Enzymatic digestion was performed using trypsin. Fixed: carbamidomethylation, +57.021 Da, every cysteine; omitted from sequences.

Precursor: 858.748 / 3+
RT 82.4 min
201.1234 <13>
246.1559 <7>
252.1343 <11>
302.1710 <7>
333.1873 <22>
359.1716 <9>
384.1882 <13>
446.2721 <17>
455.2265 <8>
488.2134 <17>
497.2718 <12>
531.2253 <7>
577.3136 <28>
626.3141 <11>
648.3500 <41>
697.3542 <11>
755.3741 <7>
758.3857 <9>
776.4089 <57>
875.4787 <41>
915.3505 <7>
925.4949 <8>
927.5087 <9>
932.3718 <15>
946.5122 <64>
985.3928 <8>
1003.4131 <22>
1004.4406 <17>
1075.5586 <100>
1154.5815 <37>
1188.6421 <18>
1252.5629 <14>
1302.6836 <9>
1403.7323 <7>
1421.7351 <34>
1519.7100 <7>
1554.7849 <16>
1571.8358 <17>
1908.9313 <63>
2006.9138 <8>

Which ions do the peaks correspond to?
201.1234 [int LS] | 246.1559 [y2+] | 333.1873 [y3+] | 384.1882 [int PATN] | 446.2721 [y4+] | 497.2718 [int PATNI] | 531.2253 [b5+] | 577.3136 [y5+] | 626.3141 [int PATNIE] | 648.3500 [y6+] | 776.4089 [y7+] | 875.4787 [y8+] | 915.3505 [b10-NH3+] | 932.3718 [b10+] | 946.5122 [y9+] | 1003.4131 [b11+] | 1075.5586 [y10+] | 1188.6421 [y11+] | 1302.6836 [y12+] | 1403.7323 [y13+] | 1554.7849 [y15-NH3+] | 1571.8358 [y15+]

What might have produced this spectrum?
AVDNMDASGAAPATNIEAVQAMLSAR
ID confidence: very strong

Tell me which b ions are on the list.
b5, b10 and b11.

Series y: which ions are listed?
y2, y3, y4, y5, y6, y7, y8, y9, y10, y11, y12, y13 and y15.

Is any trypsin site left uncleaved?
No missed cleavages.

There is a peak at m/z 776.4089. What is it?
The peak at m/z 776.4089 comes from y7+, that is, the last 7 residues (QAMLSAR), charge 1+.